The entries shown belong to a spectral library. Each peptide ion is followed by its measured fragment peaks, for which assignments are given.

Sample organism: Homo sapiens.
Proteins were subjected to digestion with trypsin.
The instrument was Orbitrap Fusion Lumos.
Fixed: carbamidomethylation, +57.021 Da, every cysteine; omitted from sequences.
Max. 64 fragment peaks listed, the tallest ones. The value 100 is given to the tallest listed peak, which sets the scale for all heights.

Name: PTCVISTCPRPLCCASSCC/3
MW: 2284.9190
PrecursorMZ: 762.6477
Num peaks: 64
116.017 5
133.043 50 Imm-C(cam)
162.022 15
171.113 11 a2
178.065 5
179.048 100 y1
199.107 12 b2
213.032 5
232.111 8 internal-CV-CO
248.070 21 internal-SC
260.106 8 internal-CV
268.128 6
270.145 5
298.139 9
317.092 7
321.068 20 y2-H2O
322.052 13
339.079 80 y2
341.128 18 b3-H2O
359.138 30 b3
367.197 16
426.111 20 y3
430.210 10 a4
458.206 48 b4
513.144 8 y4
543.296 5 a5
571.291 24 b5
586.780 7 b10^2
648.315 6
658.321 5 b6
659.234 7
691.849 7 b12^2
703.259 16
733.272 4
747.370 12
747.874 12
748.364 13
749.361 16
753.367 5
771.865 10 b13^2
806.376 7
834.453 6
851.879 8 b14^2
862.447 7
863.450 8
873.398 6
887.400 8 b15^2
921.905 5 b16-H2O^2
930.909 5 b16^2
947.540 15
963.495 5
964.497 6
1077.537 8
1078.538 11
1172.562 6 b10
1175.513 5
1203.503 13
1207.579 7
1272.531 5
1290.541 14
1316.591 7
1359.555 8
1377.572 6
1403.625 6
Probability: 99%

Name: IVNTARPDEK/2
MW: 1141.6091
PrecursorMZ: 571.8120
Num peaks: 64
110.071 5
129.102 14 y1-H2O
130.086 5 y1-NH3
147.113 10 y1
157.108 3
158.964 4
171.076 2
175.119 9
185.165 62 a2
186.124 3
200.139 3
213.160 27 b2
240.134 2
258.145 22 y2-H2O
276.155 25 y2
327.203 5 b3
365.193 3
416.226 2
430.202 4
445.726 3
446.231 4
448.741 3
456.731 2 y8-H2O^2
457.246 3
457.708 2
457.747 12
460.920 2
465.735 18 y8^2
478.228 6
478.728 37
488.234 6 y4
503.697 3
504.197 4
506.263 2 y9-H2O^2
513.242 8
515.270 22 y9^2
540.272 4
542.284 3
553.792 3
562.305 7
562.802 18 parent-H2O^2
629.372 10
644.336 4 y5
655.316 8
655.388 6 b6
701.346 2
715.372 9 y6
754.384 3
776.428 4
777.428 7
802.365 5
816.420 16 y7
859.400 5
867.468 40 b8
912.453 7 y8-H2O
913.438 8 y8-NH3
914.496 4
930.463 100 y8
968.506 2
985.507 4
996.512 10 b9
1014.518 3
1029.534 14 y9
1040.497 3
Probability: 99%